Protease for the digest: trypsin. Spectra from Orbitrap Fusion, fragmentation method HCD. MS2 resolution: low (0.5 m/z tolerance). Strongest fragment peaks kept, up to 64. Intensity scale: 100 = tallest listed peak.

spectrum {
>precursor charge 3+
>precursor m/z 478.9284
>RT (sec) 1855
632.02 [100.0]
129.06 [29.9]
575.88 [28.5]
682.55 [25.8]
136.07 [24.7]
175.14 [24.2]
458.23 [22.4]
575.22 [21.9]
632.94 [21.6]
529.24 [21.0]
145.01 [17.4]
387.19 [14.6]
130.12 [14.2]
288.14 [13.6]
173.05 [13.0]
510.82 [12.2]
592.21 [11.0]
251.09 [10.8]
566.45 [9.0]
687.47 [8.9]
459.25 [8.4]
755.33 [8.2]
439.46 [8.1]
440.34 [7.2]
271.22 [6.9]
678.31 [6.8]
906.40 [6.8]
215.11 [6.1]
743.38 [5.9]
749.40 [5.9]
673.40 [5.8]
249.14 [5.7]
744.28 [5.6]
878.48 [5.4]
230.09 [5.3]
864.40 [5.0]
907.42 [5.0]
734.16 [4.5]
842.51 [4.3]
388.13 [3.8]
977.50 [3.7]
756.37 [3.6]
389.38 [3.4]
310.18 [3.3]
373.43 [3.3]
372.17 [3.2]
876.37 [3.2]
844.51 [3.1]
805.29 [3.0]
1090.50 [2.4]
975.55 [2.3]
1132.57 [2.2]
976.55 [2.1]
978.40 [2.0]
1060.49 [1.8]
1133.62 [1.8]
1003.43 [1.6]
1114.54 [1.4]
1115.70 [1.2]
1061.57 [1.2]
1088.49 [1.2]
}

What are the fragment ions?
immonium Y	136.07
a(2)	145.01
b(2)	173.05
y(1)	175.14
y(2)	288.14
b(7)^2	372.17
y(3)	387.19
y(3) iso1	388.13
y(4)	458.23
y(4) iso1	459.25
y(9)^2	510.82
y(5)	529.24
y(10)-H2O^2	566.45
y(10)^2	575.22
y(11)^2	632.02
y(12)-H2O^2	673.40
y(12)^2	682.55
b(7)	743.38
y(7)	749.40
y(8)	864.40
b(8)	906.40
b(8) iso1	907.42
b(9)	977.50
b(9) iso1	978.40

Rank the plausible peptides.
ATIERDGYAAVLR
How sure: very strong, 99%
Not ruled out: none found

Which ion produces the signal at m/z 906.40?
m/z 906.40 is due to b(8), that is, the first 8 residues (ATIERDGY), charge 1+.